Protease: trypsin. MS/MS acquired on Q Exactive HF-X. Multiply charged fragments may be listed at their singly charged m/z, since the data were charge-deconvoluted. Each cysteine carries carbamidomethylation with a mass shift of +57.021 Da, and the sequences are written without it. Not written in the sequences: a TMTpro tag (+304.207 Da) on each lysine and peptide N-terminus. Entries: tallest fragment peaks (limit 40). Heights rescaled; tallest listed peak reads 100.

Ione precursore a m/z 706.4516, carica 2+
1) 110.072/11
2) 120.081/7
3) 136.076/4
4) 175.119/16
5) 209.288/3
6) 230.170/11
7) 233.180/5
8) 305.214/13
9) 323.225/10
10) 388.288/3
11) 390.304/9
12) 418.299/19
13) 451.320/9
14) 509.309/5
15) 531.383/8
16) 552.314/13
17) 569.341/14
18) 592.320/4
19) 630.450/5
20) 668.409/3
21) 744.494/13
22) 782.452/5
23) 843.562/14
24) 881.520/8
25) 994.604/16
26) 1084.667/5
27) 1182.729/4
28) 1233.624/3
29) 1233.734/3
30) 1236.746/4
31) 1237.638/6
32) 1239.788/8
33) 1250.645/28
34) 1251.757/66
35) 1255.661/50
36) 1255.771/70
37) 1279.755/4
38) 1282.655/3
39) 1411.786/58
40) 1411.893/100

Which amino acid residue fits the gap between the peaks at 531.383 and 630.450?
They sit 99.067 apart, and that matches valine (V) (residue mass 99.068).

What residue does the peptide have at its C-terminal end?
R, arginine.

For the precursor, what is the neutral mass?
The neutral mass is 1410.889 Da, from (m/z − 1.00728) × 2.

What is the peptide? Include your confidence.
IIVNVPPTVR
How sure: near certain, 99%

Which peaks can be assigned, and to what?
175.119 (y1) | 305.214 (cleaved tag) | 390.304 (a1) | 418.299 (b1) | 531.383 (b2) | 552.314 (y5-NH3) | 569.341 (y5) | 630.450 (b3) | 668.409 (y6) | 744.494 (b4) | 782.452 (y7) | 843.562 (b5) | 881.520 (y8) | 994.604 (y9) | 1411.893 (p)

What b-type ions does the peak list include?
b1, b2, b3, b4 and b5.

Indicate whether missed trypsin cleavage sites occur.
Zero missed sites.